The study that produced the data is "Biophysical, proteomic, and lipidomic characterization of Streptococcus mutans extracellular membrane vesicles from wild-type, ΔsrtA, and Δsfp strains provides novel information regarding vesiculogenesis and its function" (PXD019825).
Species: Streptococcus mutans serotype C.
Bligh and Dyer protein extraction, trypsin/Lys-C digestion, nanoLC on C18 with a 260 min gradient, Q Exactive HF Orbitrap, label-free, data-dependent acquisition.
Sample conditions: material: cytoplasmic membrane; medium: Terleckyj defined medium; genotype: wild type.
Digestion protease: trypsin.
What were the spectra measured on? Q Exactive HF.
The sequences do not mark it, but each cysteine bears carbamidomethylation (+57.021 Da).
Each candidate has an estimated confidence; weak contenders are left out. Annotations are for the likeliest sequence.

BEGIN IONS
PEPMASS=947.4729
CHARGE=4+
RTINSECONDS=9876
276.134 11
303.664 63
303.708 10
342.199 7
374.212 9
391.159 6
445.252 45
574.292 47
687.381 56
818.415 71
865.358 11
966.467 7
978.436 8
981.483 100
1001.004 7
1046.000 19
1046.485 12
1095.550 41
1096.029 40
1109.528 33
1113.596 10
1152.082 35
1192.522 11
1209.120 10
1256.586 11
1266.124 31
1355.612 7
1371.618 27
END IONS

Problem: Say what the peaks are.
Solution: 374.212 (y(3)), 445.252 (y(4)), 574.292 (y(5)), 687.381 (y(6)), 818.415 (y(7)), 981.483 (y(8)), 1109.528 (y(9)), 1256.586 (y(10)), 1371.618 (y(11)), 865.358 (b(7)), 978.436 (b(8)), 1192.522 (b(10)), 1046.000 (b(17)^2), 1095.550 (b(18)^2), 1152.082 (b(19)^2), 1266.124 (b(21)^2), 276.134 (int FQ), 342.199 (int EIV), 391.159 (int DFQ)

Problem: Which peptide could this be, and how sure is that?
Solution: KYEDAEEIVDLLIRNECVLIDFQYMLEAQAR
ID confidence: 99%

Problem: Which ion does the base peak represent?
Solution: It is y(8) at m/z 981.483: the last 8 residues (YMLEAQAR), charge 1+.

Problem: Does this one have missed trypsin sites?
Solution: 2 (after K1 and R14).